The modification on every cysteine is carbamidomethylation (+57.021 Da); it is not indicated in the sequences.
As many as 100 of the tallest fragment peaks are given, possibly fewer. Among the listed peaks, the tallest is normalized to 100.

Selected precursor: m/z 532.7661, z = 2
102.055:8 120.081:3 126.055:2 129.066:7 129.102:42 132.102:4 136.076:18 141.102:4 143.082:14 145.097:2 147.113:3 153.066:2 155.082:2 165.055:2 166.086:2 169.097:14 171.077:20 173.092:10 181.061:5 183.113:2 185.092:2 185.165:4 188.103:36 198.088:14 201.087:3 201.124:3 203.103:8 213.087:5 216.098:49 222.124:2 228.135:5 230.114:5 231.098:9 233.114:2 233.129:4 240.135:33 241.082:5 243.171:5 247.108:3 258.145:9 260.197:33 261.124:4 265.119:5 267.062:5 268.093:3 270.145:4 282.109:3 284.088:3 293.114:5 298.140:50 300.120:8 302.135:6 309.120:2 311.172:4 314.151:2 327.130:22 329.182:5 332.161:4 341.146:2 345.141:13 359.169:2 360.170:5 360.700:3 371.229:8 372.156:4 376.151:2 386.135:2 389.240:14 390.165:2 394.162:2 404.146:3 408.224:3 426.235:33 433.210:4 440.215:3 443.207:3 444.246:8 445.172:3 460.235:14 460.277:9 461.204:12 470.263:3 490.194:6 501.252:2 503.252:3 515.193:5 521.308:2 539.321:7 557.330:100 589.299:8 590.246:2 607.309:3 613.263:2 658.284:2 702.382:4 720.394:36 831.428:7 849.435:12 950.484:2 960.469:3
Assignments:
imm. E: 102.06
y(1): 132.10
imm. Y: 136.08
internal PA-CO: 141.10
internal PA: 169.10
internal AE-CO: 173.09
a(2): 188.10
b(2)-H2O: 198.09
internal AE: 201.09
internal TE-CO: 203.10
internal TE-H2O: 213.09
b(2): 216.10
internal TE: 231.10
internal YP-CO: 233.13
internal EK-H2O: 240.14
y(2)-NH3: 243.17
internal EK: 258.15
y(2): 260.20
internal YP: 261.12
internal EY-CO: 265.12
internal EY: 293.11
internal PAE: 298.14
internal AEK-H2O: 311.17
b(3)-H2O: 327.13
internal AEK: 329.18
internal YPA: 332.16
b(3): 345.14
y(6)(2+): 360.70
y(3)-H2O: 371.23
internal EYP-H2O: 372.16
internal TEY-H2O: 376.15
y(3): 389.24
internal EYP: 390.17
internal TEY: 394.16
internal PAEK: 426.24
y(4): 460.28
internal EYPA: 461.20
b(4)-H2O: 490.19
y(5)-H2O: 539.32
y(5): 557.33
b(6)-H2O: 658.28
y(6)-H2O: 702.38
y(6): 720.39
y(7)-H2O: 831.43
y(7): 849.44
y(8): 950.48
Top hit: NTEYPAEKL (firm)
Modified residues: none | Formula: C47H73N11O17 | Precursor mass error: -0.9 ppm | Intensity explained: 72% | Bonds covered: 8 of 8 | Protein match: Medium-chain specific acyl-CoA dehydrogenase, mitochondrial (acdh-7, Q22781) | Order not fixed by the main ion series: none

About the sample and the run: The sample analysed here came from Caenorhabditis elegans. Digestion of the proteins employed chymotrypsin.